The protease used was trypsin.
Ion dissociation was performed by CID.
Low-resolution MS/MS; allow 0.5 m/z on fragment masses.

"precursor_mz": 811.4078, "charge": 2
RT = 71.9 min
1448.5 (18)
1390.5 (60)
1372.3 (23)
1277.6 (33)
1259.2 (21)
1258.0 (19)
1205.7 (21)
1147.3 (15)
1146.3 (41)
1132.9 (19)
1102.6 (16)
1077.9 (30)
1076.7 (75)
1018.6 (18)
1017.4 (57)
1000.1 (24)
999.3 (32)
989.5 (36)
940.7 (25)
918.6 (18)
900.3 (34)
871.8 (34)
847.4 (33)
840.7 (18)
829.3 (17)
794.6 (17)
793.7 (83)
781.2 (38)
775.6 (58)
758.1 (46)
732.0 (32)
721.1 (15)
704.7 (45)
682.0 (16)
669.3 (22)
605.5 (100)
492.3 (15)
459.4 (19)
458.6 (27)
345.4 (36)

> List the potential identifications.
1) EASEESDVAVFIIGR (99%)

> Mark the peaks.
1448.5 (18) ?
1390.5 (60) b13
1372.3 (23) ?
1277.6 (33) b12
1259.2 (21) ?
1258.0 (19) ?
1205.7 (21) y11
1147.3 (15) ?
1146.3 (41) ?
1132.9 (19) ?
1102.6 (16) ?
1077.9 (30) y10 iso1
1076.7 (75) y10
1018.6 (18) b10 iso1
1017.4 (57) b10
1000.1 (24) ?
999.3 (32) ?
989.5 (36) y9
940.7 (25) ?
918.6 (18) b9
900.3 (34) b9-18
871.8 (34) ?
847.4 (33) b8
840.7 (18) ?
829.3 (17) b8-18
794.6 (17) ?
793.7 (83) ?
781.2 (38) ?
775.6 (58) y7
758.1 (46) ?
732.0 (32) ?
721.1 (15) ?
704.7 (45) y6
682.0 (16) ?
669.3 (22) ?
605.5 (100) y5
492.3 (15) ?
459.4 (19) ?
458.6 (27) y4
345.4 (36) y3

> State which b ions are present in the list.
b8, b9, b10, b12 and b13.

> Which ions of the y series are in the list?
y3, y4, y5, y6, y7, y9, y10 and y11.